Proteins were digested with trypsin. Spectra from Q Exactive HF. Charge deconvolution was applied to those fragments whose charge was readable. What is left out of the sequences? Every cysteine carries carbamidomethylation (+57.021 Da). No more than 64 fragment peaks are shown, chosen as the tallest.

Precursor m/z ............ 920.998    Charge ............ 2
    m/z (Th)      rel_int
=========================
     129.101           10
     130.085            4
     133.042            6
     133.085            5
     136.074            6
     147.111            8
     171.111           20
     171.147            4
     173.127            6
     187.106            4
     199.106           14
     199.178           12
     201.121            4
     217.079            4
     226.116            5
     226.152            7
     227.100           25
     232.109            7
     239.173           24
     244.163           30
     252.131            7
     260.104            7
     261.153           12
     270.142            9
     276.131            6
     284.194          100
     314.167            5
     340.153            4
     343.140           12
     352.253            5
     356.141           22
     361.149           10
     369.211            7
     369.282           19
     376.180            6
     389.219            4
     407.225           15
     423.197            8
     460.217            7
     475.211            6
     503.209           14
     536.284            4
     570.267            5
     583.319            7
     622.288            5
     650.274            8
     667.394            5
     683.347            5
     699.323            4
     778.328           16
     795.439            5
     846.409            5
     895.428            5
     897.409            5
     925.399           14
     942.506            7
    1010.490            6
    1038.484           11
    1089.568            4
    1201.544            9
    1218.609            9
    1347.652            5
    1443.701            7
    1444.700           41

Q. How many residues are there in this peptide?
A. 15 amino acid residues.

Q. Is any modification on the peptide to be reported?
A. No, there is none to report.

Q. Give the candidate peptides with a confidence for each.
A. LGLIPEEFFQFLYPK
Reliability: 99%

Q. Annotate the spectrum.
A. {"y1": 147.111, "y2": 244.163, "y3": 407.225, "y6": 795.439, "y7": 942.506, "y8": 1089.568, "y9": 1218.609, "y10": 1347.652, "y11": 1444.700, "b2": 171.111, "b3": 284.194, "y1-H2O": 129.101, "y1-NH3": 130.085, "y2-H2O": 226.152, "internal PEE": 356.141, "internal FFQ": 423.197, "internal PEEF": 503.209, "internal FQFL": 536.284, "internal FFQF": 570.267, "internal PEEFF": 650.274, "internal PEEFFQ": 778.328, "immonium Y": 136.074}

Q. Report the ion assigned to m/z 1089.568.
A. What appears at m/z 1089.568 is y8, namely the last 8 residues (FFQFLYPK), charge 1+.

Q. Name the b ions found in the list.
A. b2 and b3.